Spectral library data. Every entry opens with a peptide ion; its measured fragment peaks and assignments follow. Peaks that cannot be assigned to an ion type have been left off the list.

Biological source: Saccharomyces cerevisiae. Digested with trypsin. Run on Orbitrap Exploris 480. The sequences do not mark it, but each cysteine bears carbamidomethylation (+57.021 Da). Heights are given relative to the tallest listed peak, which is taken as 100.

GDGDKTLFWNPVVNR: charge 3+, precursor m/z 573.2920
120.081 45 imm(F)
159.092 73 imm(W)
173.057 9 b2
175.118 15 y1
289.160 8 y2
292.680 25 y5²⁺
388.230 24 y3
487.296 19 y4
564.298 12 y9-NH3²⁺
567.325 10 y5-NH3
584.351 100 y5
687.320 13 b7
698.394 17 y6
816.396 13 b8-H2O
834.398 31 b8
Certainty: 0.99

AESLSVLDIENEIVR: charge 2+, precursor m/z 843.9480
102.055 2 imm(E)
159.113 3 internal SV-CO
169.098 5 internal SV-H2O
173.092 8 a2
173.128 8 internal SL-CO
175.119 10 y1
187.108 3 internal SV
199.071 3 internal ES-H2O
201.087 20 b2
201.122 5 internal SL
216.098 11 internal EN-CO
217.081 10 internal ES
244.094 5 internal EN
270.109 25 b3-H2O
270.145 9 internal SLS-H2O
274.187 5 y2
288.119 26 b3
288.156 5 internal SLS
383.192 7 b4-H2O
387.272 3 y3
470.226 6 b5-H2O
486.221 3 internal IENE
488.234 4 b5
516.319 3 y4
569.294 5 b6-H2O
587.305 3 b6
630.360 13 y5
759.399 25 y6
872.483 35 y7
987.509 72 y8
1100.594 100 y9
1199.662 37 y10
1268.672 4 y11-H2O
1286.693 64 y11
1399.789 6 y12
1486.821 7 y13
Certainty: 0.99